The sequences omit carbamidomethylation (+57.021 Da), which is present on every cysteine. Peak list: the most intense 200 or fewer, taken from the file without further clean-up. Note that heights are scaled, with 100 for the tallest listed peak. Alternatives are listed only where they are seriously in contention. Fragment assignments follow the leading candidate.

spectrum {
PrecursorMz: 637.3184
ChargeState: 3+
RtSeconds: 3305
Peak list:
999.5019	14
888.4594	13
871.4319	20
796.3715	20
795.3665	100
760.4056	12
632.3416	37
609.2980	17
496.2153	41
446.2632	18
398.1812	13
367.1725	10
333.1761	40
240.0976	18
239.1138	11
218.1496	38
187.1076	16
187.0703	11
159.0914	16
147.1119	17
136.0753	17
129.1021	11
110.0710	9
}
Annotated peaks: y(1) at 147.1119, y(2) at 218.1496, y(3) at 333.1761, y(4) at 446.2632, y(5) at 632.3416, y(6) at 760.4056, y(7) at 888.4594, b(2) at 239.1138, b(3) at 367.1725, b(4) at 496.2153, b(5) at 609.2980, b(7) at 795.3665, b(7)++ at 398.1812, y(1)-H2O at 129.1021, y(7)-NH3 at 871.4319, y(8)-NH3 at 999.5019, b(4)-NH3++ at 240.0976, AD internal at 187.0703, imm. H at 110.0710, imm. W at 159.0914, b(7) iso1 at 796.3715
Match: HTQELADVQQQWLDAK
Confidence in the match: very strong, 99%
Error: +0.2 ppm | Explained intensity: 94% | Bonds covered: 12 of 15 | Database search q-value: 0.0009 | Precursor neutral mass: 1908.933 Da

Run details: Digest: trypsin. Tandem mass spectra were obtained on Q Exactive Plus.